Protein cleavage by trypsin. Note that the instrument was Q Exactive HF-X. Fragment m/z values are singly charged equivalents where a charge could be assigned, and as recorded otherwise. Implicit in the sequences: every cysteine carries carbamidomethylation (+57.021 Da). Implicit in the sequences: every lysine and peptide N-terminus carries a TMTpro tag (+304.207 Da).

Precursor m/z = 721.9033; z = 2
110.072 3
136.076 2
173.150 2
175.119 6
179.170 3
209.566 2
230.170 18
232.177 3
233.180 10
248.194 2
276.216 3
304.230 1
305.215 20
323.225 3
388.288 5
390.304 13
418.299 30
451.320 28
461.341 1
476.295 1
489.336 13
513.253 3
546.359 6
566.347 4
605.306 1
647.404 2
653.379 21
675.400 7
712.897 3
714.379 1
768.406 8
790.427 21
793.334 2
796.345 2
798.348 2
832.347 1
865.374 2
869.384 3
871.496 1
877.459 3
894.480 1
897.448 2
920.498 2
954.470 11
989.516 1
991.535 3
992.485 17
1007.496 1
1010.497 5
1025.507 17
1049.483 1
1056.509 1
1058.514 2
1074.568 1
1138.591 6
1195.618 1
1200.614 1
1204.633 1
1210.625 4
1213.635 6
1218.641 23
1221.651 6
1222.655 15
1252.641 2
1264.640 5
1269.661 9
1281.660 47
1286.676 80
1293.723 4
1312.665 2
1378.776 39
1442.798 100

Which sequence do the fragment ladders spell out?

The precursor's neutral mass is 1441.792 Da, given m/z 721.9033 and charge 2+.

y ladder from the C-terminus, baseline water + proton = 19.018:
y1 451.320: +432.302 = K(+304.21)
y2 566.347: +115.027 = D
y3 653.379: +87.032 = S
y4 768.406: +115.027 = D
y5 897.448: +129.042 = E
y6 954.470: +57.022 = G
y7 1025.507: +71.037 = A
Last y ion to whole peptide (MH+): 417.29 = L/I with the terminal +304.21

b series, N-terminal end first, starting from the mass of a proton (1.007):
b1 418.299: +417.292 = L/I with the terminal +304.21
b2 489.336: +71.037 = A
b3 546.359: +57.023 = G
b4 675.400: +129.041 = E
b5 790.427: +115.027 = D
b6 877.459: +87.032 = S
b7 992.485: +115.026 = D
Gap between the last b ion and the whole peptide (MH+, less water): 432.30 = K(+304.21)

This spectrum was matched to LAGEDSDK, which has a computed mass of 1441.791 Da. The ladders do not distinguish L from I.

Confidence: 99%
Assignments: cleaved tag (305.215), a1 (390.304), b1 (418.299), y1 (451.320), a2 (461.341), b2 (489.336), y7(2+) (513.253), b3 (546.359), y2 (566.347), a4 (647.404), y3 (653.379), b4 (675.400), parent-H2O(2+) (712.897), y4 (768.406), b5 (790.427), b6 (877.459), y5 (897.448), y6 (954.470), b7 (992.485), y7-H2O (1007.496), y7 (1025.507), parent (1442.798)